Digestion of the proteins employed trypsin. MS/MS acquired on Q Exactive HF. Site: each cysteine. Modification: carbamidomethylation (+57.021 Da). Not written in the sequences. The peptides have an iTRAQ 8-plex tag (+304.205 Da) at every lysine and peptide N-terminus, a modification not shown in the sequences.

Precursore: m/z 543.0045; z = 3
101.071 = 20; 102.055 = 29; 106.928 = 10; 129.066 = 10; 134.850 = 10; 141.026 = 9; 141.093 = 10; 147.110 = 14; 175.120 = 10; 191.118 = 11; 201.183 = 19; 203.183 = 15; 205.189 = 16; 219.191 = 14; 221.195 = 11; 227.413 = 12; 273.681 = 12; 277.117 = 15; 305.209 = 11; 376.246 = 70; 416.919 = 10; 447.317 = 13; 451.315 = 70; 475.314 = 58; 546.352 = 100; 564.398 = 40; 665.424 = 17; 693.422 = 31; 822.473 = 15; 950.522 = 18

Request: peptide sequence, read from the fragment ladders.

At charge 3+, a precursor m/z of 543.0045 gives a neutral mass of 1625.992 Da.

b ladder from the N-terminus, baseline proton = 1.007:
b1 376.246: +375.239 = A with the terminal +304.21
b2 475.314: +99.068 = V
b3 546.352: +71.038 = A
b4 693.422: +147.070 = F
b5 822.473: +129.051 = E
b6 950.522: +128.049 = Q
The whole peptide (MH+ - H2O) lies 658.47 above the last b ion, matching a gap that this step does not resolve

Sequence with mass gaps: AVAFEQ[658.47].

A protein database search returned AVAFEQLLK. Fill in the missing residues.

LLK[+304.2054] accounts for the 658.47 gap (calc. 658.468).
Whole peptide: calculated 1625.997 Da, measured 1625.992.

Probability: 99%
Fragment ions: 101.071 (imm Q) | 102.055 (imm E) | 277.117 (internal FE) | 305.209 (tag ion) | 376.246 (b1) | 447.317 (a2) | 451.315 (y1) | 475.314 (b2) | 546.352 (b3) | 564.398 (y2) | 665.424 (a4) | 693.422 (b4) | 822.473 (b5) | 950.522 (b6)